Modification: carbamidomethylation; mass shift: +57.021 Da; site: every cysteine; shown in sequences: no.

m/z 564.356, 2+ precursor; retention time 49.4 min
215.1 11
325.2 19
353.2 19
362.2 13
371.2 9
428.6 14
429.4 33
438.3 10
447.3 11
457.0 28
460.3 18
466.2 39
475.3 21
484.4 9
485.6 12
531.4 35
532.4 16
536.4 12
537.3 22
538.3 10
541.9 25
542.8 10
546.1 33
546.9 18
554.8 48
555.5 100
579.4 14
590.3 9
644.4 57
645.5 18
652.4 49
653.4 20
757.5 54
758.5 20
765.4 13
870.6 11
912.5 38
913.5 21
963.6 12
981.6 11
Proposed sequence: Q[+0.9840]GAIIIASLIK
Reliability: confident
Close rivals: none found
Modifications: deamidation on Q1; Elemental formula: C52H94N12O15; Bonds covered: 6 of 10; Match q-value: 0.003; Order not shown by the fragments: Q1-A3, S8-I10
Labelled peaks: 353.2 [b(4)-H2O], 371.2 [b(4)], 460.3 [y(4)], 466.2 [b(5)-H2O], 484.4 [b(5)], 531.4 [y(5)], 532.4 [y(5) M+1], 555.5 [precursor-H2O^2+], 579.4 [b(6)-H2O], 644.4 [y(6)], 645.5 [y(6) M+1], 757.5 [y(7)], 758.5 [y(7) M+1], 870.6 [y(8)], 963.6 [b(10)-H2O], 981.6 [b(10)]

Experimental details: Instrument: Orbitrap Fusion ETD, CID. Fragments were measured at unit resolution, so match them within 0.5 m/z. The sample consists of synthetic peptides.